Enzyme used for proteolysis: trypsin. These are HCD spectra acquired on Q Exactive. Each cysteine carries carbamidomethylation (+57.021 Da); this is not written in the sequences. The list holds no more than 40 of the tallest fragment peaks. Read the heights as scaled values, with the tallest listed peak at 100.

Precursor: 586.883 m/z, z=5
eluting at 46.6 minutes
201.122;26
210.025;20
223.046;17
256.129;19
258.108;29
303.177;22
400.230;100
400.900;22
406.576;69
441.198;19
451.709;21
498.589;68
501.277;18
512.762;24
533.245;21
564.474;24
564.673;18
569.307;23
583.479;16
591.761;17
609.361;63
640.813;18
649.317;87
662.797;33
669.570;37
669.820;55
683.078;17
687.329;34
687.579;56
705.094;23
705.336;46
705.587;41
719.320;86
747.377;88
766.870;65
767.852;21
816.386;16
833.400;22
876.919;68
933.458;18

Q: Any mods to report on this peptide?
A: Yes. Modification list: acetylation on the N-terminus.

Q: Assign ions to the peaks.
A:
mz,ion
303.177,y3
400.230,y4
501.277,y5
512.762,y9 2+
569.307,y10 2+
649.317,y11 2+
747.377,y13 2+
498.589,y13 3+
833.400,y15 2+
876.919,y16 2+
933.458,y17 2+
816.386,y22 3+
256.129,b3
451.709,b9 2+
533.245,b10 2+
719.320,b14 2+
767.852,b15 2+
640.813,y11-NH3 2+
583.479,precursor-NH3 5+
201.122,int. LS
258.108,int. AAD

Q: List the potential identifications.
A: (+42.01)-AAADLSHGHYLSGDPVCLHEEKTPAGR (99%)

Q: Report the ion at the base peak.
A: The peak at m/z 400.230 is y4: the last 4 residues (PAGR), charge 1+.